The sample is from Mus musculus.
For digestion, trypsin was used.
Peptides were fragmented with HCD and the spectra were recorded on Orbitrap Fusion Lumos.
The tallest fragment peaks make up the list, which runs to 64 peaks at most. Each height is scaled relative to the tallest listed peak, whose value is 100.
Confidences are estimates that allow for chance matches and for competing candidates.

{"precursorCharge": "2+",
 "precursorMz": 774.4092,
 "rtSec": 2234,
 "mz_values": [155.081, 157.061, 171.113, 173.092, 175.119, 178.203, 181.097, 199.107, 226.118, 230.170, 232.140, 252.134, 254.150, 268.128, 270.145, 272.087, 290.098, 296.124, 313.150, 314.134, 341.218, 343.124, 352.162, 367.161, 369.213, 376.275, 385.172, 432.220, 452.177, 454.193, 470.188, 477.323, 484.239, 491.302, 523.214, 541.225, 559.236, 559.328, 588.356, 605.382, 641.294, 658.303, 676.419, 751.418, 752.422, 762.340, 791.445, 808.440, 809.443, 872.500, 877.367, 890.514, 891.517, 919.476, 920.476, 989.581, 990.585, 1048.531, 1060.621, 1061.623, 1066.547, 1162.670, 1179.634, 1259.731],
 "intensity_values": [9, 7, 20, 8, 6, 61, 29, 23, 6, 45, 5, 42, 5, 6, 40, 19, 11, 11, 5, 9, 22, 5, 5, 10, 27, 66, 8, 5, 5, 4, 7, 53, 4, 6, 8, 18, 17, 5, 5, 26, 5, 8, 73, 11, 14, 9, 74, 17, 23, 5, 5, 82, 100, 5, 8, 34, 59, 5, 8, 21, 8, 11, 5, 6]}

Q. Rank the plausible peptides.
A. SSDPTAVVDAQTK(+229.16)
Conf.: very strong, 99%

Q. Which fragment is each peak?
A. 155.08 internal TA-H2O | 157.06 b2-H2O+ | 171.11 internal AV | 173.09 internal TA | 181.10 internal PT-H2O | 199.11 internal PT | 230.17 tag ion | 252.13 internal PTA-H2O | 270.15 internal PTA | 272.09 b3-H2O+ | 290.10 b3+ | 296.12 internal DPT-H2O | 314.13 internal DPT | 369.21 internal PTAV | 376.28 y1+ | 385.17 internal DPTA | 470.19 b5-H2O+ | 477.32 y2+ | 541.23 b6-H2O+ | 559.24 b6+ | 588.36 y3-NH3+ | 605.38 y3+ | 658.30 b7+ | 676.42 y4+ | 791.45 y5+ | 872.50 y6-H2O+ | 890.51 y6+ | 989.58 y7+ | 1060.62 y8+

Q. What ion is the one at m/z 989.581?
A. m/z 989.581, ion y7+, the last 7 residues (VVDAQTK), charge 1+.